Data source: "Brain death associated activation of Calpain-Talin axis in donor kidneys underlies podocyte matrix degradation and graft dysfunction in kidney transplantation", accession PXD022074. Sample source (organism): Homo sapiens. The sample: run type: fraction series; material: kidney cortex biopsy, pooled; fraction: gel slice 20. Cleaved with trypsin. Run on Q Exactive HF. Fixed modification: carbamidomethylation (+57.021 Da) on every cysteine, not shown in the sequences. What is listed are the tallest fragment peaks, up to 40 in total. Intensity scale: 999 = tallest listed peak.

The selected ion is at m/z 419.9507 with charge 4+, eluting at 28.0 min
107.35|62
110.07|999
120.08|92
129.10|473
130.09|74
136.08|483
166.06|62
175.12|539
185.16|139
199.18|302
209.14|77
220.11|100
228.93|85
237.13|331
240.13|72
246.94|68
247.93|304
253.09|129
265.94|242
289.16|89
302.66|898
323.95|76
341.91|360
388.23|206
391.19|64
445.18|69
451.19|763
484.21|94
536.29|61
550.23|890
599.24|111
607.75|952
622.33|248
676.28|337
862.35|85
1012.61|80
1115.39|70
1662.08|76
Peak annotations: {"175.12": "y1 +R", "391.19": "y3 +SE", "302.66": "y5++ +GR", "550.23": "y9++", "607.75": "y10++ +N[Deamidated]", "676.28": "y11++ +H", "451.19": "y11+++", "484.21": "y12+++ +V", "862.35": "y7-NH3", "599.24": "y10-NH3++", "199.18": "a2", "209.14": "int(VH-CO)", "237.13": "int(VH)", "253.09": "int(HN[Deamidated])", "110.07": "imm. H", "136.08": "imm. Y"}
Interpretation: LIVHN[Deamidated]GYCDGRSER, probability 99%
Chemical formula: C69H109N23O24S; Calculated monoisotopic mass: 1675.7737 Da; Precursor error: +0.0 ppm; Matched intensity: 69%; Backbone bonds with an ion: 7 of 13; Organism: Homo sapiens; Measured neutral mass: 1675.774 Da